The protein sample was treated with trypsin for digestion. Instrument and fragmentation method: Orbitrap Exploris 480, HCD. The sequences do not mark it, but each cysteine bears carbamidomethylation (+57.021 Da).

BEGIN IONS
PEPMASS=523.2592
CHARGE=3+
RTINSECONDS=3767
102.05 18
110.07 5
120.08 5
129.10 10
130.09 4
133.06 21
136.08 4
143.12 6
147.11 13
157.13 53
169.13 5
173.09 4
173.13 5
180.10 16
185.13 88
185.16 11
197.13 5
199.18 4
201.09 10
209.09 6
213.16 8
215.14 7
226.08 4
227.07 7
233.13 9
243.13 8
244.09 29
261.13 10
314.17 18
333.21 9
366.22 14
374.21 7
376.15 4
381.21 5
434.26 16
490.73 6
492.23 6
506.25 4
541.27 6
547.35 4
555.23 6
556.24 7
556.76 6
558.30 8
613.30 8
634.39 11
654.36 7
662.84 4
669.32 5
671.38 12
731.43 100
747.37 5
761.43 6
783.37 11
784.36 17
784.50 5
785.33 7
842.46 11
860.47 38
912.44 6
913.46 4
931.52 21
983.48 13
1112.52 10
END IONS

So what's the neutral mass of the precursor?
The calculation (m/z − 1.00728) × 3 returns 1566.756 Da.

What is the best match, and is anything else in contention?
* DQVLEAEELEQHK (99%)

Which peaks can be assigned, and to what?
102.05 → immonium E
110.07 → immonium H
129.10 → y(1)-H2O
130.09 → y(1)-NH3
147.11 → y(1)
226.08 → b(2)-H2O
227.07 → b(2)-NH3
244.09 → b(2)
541.27 → y(4)
556.76 → y(9)^2
613.30 → y(10)^2
654.36 → y(5)
662.84 → y(11)^2
912.44 → y(7)
983.48 → y(8)
1112.52 → y(9)
Apparently also in the isolation window: LAEPSLTSVK (2+, m/z 522.80): b(2) 185.13, b(3) 314.17, y(3) 333.21, y(4) 434.26, y(5) 547.35, y(7) 731.43, y(8) 860.47